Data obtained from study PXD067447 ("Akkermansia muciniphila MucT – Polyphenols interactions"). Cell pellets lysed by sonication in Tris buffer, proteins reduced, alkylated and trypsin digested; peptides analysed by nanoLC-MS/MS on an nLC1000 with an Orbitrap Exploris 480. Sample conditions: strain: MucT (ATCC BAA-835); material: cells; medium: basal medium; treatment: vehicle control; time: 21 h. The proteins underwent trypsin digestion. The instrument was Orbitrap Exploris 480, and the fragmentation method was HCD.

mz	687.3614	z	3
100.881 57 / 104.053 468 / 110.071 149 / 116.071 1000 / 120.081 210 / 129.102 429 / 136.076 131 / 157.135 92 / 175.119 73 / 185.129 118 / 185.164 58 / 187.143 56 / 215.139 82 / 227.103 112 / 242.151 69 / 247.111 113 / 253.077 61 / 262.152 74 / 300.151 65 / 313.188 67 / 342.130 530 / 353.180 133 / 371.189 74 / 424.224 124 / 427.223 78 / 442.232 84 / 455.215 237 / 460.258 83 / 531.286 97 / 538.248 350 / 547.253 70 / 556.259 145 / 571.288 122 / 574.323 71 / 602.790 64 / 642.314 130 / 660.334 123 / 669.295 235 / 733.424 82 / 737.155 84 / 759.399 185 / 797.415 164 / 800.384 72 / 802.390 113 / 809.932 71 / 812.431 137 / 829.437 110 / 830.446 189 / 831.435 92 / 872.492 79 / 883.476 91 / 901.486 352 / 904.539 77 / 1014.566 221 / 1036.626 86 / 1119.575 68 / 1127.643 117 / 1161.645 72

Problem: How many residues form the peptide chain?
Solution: It has 20 residues.

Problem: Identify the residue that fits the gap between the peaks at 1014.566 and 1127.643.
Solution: Peak-to-peak difference 113.077; matches leucine or isoleucine (L/I), residue mass 113.084.

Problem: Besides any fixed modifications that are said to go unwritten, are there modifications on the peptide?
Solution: No, nothing to report.

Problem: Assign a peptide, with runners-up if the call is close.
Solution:
1. EGIAAFAVAAILMPEDLTMP - high

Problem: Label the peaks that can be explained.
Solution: 116.071 [y1], 342.130 [int. PED], 104.053 [immonium M], 901.486 [b10], 455.215 [int. PEDL], 1014.566 [b11], 120.081 [immonium F], 830.446 [b9], 759.399 [b8], 556.259 [int. PEDLT], 812.431 [b9-H2O], 353.180 [b4-H2O], 642.314 [b7-H2O], 424.224 [b5-H2O], 660.334 [b7], 571.288 [b6-H2O], 185.129 [int. IA], 1127.643 [b12], 247.111 [y2], 227.103 [int. PE], 157.135 [int. IA-CO], 883.476 [b10-H2O], 442.232 [b5], 215.139 [int. LT], 371.189 [b4], 242.151 [int. GIA], 313.188 [int. GIAA], 300.151 [b3], 187.143 [int. LT-CO]